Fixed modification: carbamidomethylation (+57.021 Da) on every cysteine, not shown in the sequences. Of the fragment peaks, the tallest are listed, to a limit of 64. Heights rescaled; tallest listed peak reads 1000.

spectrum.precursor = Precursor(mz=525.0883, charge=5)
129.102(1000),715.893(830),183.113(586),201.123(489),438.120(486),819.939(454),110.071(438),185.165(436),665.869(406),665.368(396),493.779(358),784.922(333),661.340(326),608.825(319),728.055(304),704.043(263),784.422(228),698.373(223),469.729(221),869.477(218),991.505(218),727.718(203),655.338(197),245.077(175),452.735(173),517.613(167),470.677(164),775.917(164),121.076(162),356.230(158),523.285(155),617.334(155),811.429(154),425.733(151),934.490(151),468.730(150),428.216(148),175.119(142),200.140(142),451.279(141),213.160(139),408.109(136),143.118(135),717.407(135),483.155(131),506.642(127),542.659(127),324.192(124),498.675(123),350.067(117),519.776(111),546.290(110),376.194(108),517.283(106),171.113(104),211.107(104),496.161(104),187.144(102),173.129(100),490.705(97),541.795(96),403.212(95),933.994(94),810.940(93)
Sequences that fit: {"EVIVAKDEVAHTLTENRVLQNSR": 0.99}
PTMs: none
Monoisotopic mass: 2620.3933 Da
Precursor error: +4.5 ppm
Intensity explained: 58%
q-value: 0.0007
Species: Homo sapiens
Order not fixed by the main ion series: E1-V4, T14-E15, N16-V18, L19-Q20, N21-S22
Peak labels:
- 110.071: imm. H
- 143.118: internal VA-CO
- 171.113: internal VA
- 175.119: y1
- 185.165: internal VI-CO
- 200.140: internal AK
- 201.123: a2
- 211.107: b2-H2O
- 213.160: internal VI
- 245.077: internal DE
- 324.192: b3-H2O
- 376.194: y3
- 493.779: y8++
- 523.285: y13+++
- 608.825: y10++
- 617.334: y5
- 661.340: y17+++
- 665.368: y11++
- 665.869: y11++ M+1
- 704.043: y18+++
- 715.893: y12++
- 727.718: y19+++
- 728.055: y19+++ M+1
- 775.917: y13-NH3++
- 784.422: y13++
- 784.922: y13++ M+1
- 810.940: y14-H2O++
- 811.429: y14-NH3++
- 819.939: y14++
- 869.477: y15++
- 933.994: y16++
- 934.490: y16++ M+1
- 991.505: y17++

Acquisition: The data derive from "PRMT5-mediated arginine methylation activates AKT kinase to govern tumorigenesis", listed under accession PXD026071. Organism of origin: Homo sapiens. HA-AKT1 immunoprecipitated from transfected HEK293T cells, SDS-PAGE band excised, trypsin digested; EASY nLC 1200, C18 50 cm column, 180 min gradient; Orbitrap Fusion Lumos DDA with HCD; MaxQuant search. Protease for the digest: trypsin. Spectra were acquired by HCD fragmentation; the instrument was Orbitrap Fusion Lumos.